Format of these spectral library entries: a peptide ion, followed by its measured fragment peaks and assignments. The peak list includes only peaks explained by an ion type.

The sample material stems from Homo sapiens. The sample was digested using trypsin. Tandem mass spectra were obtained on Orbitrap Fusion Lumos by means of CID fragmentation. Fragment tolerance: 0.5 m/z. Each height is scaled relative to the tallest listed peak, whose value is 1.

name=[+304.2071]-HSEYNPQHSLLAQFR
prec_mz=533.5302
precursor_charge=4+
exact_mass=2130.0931
idx,m/z,height,Annotation
1,329.47,0.369,b3²⁺
2,433.13,0.957,b8³⁺ or y3-NH3
3,442.20,0.548,b1
4,450.07,0.386,y3
5,462.07,1.000,b9³⁺
6,468.20,0.784,b5²⁺
7,486.20,0.355,y8²⁺
8,521.20,0.887,y4
9,522.20,0.331,y4+i
10,580.67,0.493,b7²⁺
11,598.73,0.695,y10²⁺
12,634.20,0.828,y5
13,737.20,0.763,y12²⁺
14,747.33,0.399,y6
15,834.27,0.550,y7
//
Est. probability: 0.99

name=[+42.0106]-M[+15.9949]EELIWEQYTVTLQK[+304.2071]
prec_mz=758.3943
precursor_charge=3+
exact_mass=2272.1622
idx,m/z,height,Annotation
1,397.20,0.189,y4²⁺
2,451.13,0.787,y1
3,452.13,0.223,y1+i
4,561.13,0.402,b4
5,579.27,1.000,y2
6,580.27,0.193,y2+i
7,674.13,0.600,b5
8,692.33,0.275,y3
9,707.80,0.367,y9²⁺
10,800.80,0.670,y10²⁺
11,838.87,0.503,b13-H2O²⁺
12,857.33,0.332,y11²⁺
13,860.20,0.171,b6
//
Est. probability: 0.99